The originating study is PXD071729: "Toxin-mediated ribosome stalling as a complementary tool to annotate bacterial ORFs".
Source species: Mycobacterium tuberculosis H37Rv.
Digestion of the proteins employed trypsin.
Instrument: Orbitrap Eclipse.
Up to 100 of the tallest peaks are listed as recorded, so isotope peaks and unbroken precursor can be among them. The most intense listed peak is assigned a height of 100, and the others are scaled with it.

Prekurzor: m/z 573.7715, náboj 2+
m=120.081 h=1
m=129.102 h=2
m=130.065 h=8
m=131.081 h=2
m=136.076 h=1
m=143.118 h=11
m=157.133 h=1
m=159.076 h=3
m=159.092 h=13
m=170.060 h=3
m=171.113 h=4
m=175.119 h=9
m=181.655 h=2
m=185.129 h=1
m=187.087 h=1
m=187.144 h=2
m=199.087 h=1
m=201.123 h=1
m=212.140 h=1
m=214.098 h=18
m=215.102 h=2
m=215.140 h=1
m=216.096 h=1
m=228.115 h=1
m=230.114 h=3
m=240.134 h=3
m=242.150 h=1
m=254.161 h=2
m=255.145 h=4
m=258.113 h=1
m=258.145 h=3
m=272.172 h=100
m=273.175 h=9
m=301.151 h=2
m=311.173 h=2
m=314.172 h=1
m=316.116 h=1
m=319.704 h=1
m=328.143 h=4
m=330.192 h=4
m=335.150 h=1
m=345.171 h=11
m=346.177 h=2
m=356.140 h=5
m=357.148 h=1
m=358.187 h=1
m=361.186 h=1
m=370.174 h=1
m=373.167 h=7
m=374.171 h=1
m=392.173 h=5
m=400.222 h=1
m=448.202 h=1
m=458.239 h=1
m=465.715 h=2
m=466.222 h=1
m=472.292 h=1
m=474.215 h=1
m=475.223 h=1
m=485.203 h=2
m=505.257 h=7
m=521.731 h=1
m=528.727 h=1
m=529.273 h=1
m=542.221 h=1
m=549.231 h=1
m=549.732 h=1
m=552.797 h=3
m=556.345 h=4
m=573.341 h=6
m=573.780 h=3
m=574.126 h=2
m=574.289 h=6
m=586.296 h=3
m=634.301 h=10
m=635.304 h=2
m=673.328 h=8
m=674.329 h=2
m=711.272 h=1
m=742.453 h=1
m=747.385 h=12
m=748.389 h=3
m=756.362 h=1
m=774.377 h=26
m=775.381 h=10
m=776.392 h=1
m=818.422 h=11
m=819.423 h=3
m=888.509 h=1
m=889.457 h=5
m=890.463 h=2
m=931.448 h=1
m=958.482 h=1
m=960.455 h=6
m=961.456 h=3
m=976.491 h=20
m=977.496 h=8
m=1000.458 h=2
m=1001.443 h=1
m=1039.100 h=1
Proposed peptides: {"WWTSGAADPR": "99%"}
Mods: none
Chemical formula: C52H71N15O15
Theoretical neutral mass: 1145.5254 Da
Explained intensity: 48%
Organism: Mycobacterium tuberculosis
Annotated peaks: 159.092: immonium W, 175.119: y1, 216.096: internal SGA, 254.161: y2-H2O, 255.145: y2-NH3, 272.172: y2, 273.175: y2 13C, 345.171: a2, 346.177: a2 13C, 370.174: y3-NH3, 373.167: b2, 374.171: b2 13C, 458.239: y4, 474.215: b3, 529.273: y5, 586.296: y6, 673.328: y7, 674.329: y7 13C, 756.362: y8-H2O, 774.377: y8, 775.381: y8 13C, 960.455: y9, 961.456: y9 13C
Likely also present: AVSAALEIGC(+57.02)R, charge 2, m/z 573.80; its peaks: 171.113: b2, 258.145: b3, 335.150: y2, 392.173: y3, 400.222: b5, 505.257: y4, 634.301: y5, 747.385: y6, 818.422: y7, 889.457: y8, 976.491: y9